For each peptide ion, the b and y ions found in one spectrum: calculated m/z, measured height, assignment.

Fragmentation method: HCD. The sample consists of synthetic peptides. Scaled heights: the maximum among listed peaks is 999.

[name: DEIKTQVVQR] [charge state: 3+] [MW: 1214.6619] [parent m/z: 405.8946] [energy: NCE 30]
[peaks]
* 175.119/200 = y1
* 303.178/250 = y2
* 402.246/430 = y3
* 429.761/460 = y7^2+
* 501.314/410 = y4
* 629.373/509 = y5
* 730.421/999 = y6
* 858.516/140 = y7

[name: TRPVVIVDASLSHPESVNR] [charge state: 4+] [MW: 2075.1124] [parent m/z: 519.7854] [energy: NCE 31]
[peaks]
* 175.119/50 = y1
* 258.156/30 = b2
* 277.176/30 = b5^2+
* 289.162/20 = y2
* 333.719/60 = b6^2+
* 351.182/50 = y6^2+
* 383.253/30 = b7^2+
* 419.712/140 = y7^2+
* 440.766/30 = b8^2+
* 454.277/170 = b4
* 463.228/110 = y8^2+
* 475.262/60 = y4
* 519.770/170 = y9^2+
* 553.346/999 = b5
* 563.286/350 = y10^2+
* 598.805/360 = y11^2+
* 604.305/40 = y5
* 656.318/949 = y12^2+
* 666.430/839 = b6
* 701.358/829 = y6
* 705.852/380 = y13^2+
* 762.394/50 = y14^2+
* 765.498/50 = b7
* 838.417/140 = y7
* 880.525/60 = b8
* 925.449/170 = y8
* 1038.533/20 = y9
* 1125.565/20 = y10

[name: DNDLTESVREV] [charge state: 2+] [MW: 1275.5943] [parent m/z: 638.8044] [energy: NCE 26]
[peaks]
* 230.077/160 = b2
* 345.104/599 = b3
* 403.230/140 = y3
* 410.214/60 = y7^2+
* 458.188/90 = b4
* 502.298/50 = y4
* 559.236/60 = b5
* 589.330/290 = y5
* 718.373/450 = y6
* 819.421/999 = y7
* 932.505/190 = y8
* 1030.480/60 = b9
* 1047.532/250 = y9
* 1159.523/60 = b10

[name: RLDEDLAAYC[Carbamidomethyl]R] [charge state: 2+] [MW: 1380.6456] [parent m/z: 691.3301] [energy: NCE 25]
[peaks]
* 175.119/460 = y1
* 270.192/50 = b2
* 385.219/519 = b3
* 498.213/40 = y3
* 514.262/130 = b4
* 629.289/869 = b5
* 742.373/50 = b6
* 753.371/999 = y6
* 813.410/120 = b7
* 868.398/130 = y7
* 884.447/260 = b8
* 997.441/519 = y8
* 1047.510/270 = b9
* 1112.468/50 = y9
* 1207.541/300 = b10
* 1225.552/210 = y10

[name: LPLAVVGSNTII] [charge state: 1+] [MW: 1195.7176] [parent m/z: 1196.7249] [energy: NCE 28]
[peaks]
* 211.144/80 = b2
* 324.228/80 = b3
* 395.265/400 = b4
* 494.334/999 = b5
* 593.402/959 = b6
* 650.424/270 = b7
* 703.398/330 = y7
* 737.456/190 = b8
* 802.467/90 = y8
* 851.499/300 = b9
* 873.504/50 = y9
* 952.546/609 = b10
* 1065.630/450 = b11
* 1083.641/70 = y11

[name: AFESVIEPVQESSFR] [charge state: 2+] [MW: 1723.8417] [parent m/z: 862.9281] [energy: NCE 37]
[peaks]
* 175.119/120 = y1
* 219.113/400 = b2
* 322.187/40 = y2
* 348.155/90 = b3
* 409.219/30 = y3
* 435.187/60 = b4
* 475.241/10 = y8^2+
* 496.251/170 = y4
* 534.256/20 = b5
* 625.294/40 = y5
* 753.353/80 = y6
* 852.421/40 = y7
* 949.474/999 = y8
* 1078.516/410 = y9
* 1191.600/619 = y10
* 1290.669/90 = y11
* 1377.701/120 = y12
* 1506.743/30 = y13